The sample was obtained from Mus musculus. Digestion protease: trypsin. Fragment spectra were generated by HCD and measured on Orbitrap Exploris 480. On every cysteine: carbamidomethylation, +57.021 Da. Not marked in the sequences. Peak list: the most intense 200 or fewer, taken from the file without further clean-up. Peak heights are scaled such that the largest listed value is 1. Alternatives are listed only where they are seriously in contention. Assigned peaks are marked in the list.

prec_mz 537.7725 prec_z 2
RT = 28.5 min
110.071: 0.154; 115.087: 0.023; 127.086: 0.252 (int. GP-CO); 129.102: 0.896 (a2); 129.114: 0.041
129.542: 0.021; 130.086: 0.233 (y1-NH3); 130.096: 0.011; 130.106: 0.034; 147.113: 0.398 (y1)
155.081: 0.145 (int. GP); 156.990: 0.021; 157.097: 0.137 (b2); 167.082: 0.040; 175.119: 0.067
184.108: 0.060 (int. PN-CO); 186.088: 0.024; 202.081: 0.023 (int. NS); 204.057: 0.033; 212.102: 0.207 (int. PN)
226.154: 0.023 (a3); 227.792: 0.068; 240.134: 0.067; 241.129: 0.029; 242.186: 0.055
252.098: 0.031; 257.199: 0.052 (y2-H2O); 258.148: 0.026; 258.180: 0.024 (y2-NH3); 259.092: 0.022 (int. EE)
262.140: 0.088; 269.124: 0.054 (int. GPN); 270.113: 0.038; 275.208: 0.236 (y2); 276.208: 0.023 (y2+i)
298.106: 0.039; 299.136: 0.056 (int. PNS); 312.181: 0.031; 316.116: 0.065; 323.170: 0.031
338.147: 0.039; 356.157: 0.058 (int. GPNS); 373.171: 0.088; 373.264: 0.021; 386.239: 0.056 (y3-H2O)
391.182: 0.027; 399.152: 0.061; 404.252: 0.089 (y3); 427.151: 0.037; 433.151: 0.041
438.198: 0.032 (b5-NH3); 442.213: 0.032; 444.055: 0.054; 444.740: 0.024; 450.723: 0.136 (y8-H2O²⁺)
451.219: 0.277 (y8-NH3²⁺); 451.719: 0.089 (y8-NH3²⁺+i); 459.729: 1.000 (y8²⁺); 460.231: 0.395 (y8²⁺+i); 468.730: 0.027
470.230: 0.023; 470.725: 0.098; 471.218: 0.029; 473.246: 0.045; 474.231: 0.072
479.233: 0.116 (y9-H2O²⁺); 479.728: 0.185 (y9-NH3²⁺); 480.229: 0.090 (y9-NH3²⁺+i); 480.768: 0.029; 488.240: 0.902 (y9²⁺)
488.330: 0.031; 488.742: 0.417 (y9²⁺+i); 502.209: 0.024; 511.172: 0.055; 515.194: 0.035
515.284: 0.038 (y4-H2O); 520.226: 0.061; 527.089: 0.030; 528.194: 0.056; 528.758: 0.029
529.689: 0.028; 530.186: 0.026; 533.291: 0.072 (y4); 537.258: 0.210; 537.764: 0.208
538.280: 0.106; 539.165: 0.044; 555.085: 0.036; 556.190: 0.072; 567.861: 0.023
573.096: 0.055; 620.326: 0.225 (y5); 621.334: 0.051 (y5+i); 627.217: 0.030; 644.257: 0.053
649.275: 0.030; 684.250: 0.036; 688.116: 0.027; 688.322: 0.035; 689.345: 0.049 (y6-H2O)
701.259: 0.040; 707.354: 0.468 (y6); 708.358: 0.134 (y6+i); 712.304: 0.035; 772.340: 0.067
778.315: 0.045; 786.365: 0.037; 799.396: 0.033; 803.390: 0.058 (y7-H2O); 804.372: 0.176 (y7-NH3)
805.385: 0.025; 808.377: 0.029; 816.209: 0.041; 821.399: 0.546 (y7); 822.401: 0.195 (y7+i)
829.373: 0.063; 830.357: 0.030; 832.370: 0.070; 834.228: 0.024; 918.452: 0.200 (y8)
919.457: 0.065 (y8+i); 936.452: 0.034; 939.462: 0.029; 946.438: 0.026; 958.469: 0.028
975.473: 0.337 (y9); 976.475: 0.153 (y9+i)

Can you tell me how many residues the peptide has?
Residues: 10.

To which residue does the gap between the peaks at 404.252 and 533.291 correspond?
Delta = 129.039; match: glutamate (E) (residue mass 129.043).

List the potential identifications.
VGPNSSEEKK
Confidence: confident
Other contenders: none found

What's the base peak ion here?
The peak at m/z 459.729 belongs to y8²⁺, i.e. the last 8 residues (PNSSEEKK), charge 2+.

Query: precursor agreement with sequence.
The theoretical m/z is 537.7749, which gives an error of -4.5 ppm.

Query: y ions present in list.
y1, y2, y3, y4, y5, y6, y7, y8 and y9.